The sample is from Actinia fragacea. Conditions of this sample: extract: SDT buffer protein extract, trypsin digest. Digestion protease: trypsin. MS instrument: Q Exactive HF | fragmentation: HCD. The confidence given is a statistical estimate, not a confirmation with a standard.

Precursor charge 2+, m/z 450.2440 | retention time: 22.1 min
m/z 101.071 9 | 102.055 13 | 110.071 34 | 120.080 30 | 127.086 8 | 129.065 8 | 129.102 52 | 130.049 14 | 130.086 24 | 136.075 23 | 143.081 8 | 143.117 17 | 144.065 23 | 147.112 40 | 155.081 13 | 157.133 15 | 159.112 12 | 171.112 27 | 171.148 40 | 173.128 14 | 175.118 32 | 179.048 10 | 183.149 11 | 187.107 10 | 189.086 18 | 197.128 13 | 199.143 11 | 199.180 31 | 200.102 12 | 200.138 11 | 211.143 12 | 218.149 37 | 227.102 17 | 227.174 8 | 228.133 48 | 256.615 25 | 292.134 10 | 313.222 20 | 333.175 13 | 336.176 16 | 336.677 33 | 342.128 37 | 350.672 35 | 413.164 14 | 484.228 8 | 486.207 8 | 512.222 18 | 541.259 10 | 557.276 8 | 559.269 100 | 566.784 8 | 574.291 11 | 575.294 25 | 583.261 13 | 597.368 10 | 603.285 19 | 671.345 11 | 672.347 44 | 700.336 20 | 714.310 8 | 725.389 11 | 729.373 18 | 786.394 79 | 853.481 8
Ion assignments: y1 +K 147.112; y2 +A 218.149; y3 +D 333.175; y5 +PE 559.269; y6 +L 672.347; y6++ 336.677; y7 +G 729.373; y8 +G 786.394; b2 +IG 171.112; b3 +G 228.133; y1-H2O 129.102; y1-NH3 130.086; y5-H2O 541.259; a2 143.117; a3 200.138; internal PED 342.128; internal PEDA 413.164; Imm-E 102.055
Interpretation: IGGLPEDAK - very strong
Monoisotopic mass: 898.4760 Da
Precursor error: -2.8 ppm
Backbone bonds with an ion: 7 of 8
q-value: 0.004
Protein: Heterogeneous nuclear ribonucleoprotein A1-like (LOC116292888, A0A6P8HM69)
Residues: 108-116
Neutral mass: 898.473 Da
Peptide ends: one end was not made by the enzyme